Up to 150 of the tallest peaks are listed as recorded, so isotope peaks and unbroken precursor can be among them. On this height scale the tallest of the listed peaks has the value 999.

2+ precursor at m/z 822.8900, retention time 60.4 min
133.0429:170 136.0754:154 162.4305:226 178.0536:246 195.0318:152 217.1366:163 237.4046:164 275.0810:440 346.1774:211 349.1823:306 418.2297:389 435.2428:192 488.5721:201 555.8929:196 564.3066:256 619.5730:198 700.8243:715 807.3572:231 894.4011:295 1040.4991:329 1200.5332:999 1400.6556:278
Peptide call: MLTVC(+57.02)GEVYKDSSR
Confidence in the match: highly likely
Modifications: carbamidomethylation on C5
Backbone bonds with an ion: 5 of 13
Neutral mass: 1643.765 Da
Order not shown by the fragments: M1-L2, G6-D11, S12-R14
Fragment assignments:
1200.53	y10
700.82	y12++
1040.50	y9
349.18	y3
1400.66	y12
346.18	b3
133.04	imm(C(cam))
217.14	a2
136.08	imm(Y)

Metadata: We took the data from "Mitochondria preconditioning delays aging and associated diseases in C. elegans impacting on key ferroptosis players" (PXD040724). Taxon: Caenorhabditis elegans. The study asks whether mild iron depletion, through frataxin silencing or the iron chelator bipyridine, protects C. elegans against hypoxia-, age- and proteotoxicity-induced neuromuscular decline, possibly by counteracting ferroptosis. Proteomics of worm lysates was used to examine the mechanism. Sample details: material: whole worms; extract: tryptic digest of worm lysate. Digestion protease: trypsin. These spectra were measured on Q Exactive.